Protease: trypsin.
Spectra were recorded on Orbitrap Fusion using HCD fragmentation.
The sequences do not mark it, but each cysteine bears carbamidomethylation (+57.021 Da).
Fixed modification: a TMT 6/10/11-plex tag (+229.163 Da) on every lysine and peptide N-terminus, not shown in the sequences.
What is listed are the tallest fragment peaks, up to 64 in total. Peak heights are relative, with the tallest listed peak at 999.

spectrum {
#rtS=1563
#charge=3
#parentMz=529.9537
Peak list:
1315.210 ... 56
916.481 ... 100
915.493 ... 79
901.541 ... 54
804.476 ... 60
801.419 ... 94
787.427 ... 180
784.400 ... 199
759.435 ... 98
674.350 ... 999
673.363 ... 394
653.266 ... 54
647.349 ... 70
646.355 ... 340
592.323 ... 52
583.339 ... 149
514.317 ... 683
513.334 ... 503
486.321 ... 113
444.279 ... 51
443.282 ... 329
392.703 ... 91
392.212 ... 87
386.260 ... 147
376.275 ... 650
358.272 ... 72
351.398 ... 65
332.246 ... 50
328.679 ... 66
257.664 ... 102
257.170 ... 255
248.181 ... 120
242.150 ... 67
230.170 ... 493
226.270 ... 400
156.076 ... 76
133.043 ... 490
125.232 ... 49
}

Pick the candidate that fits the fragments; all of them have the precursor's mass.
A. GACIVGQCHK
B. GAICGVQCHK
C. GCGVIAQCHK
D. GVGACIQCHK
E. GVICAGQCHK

D
The b and y ion matches total 7 for A, 7 for B, 7 for C, 11 for D and 8 for E.

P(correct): 99%
Interpreted peaks: 376.28 [y1], 513.33 [y2], 257.17 [y2²⁺], 673.36 [y3], 801.42 [y4], 386.26 [b2], 443.28 [b3], 514.32 [b4], 674.35 [b5], 787.43 [b6], 915.49 [b7], 784.40 [y4-NH3], 392.70 [y4-NH3²⁺], 486.32 [a4], 646.36 [a5], 759.44 [a6], 242.15 [int. IQ], 133.04 [immonium C(cam)], 230.17 [whole tag]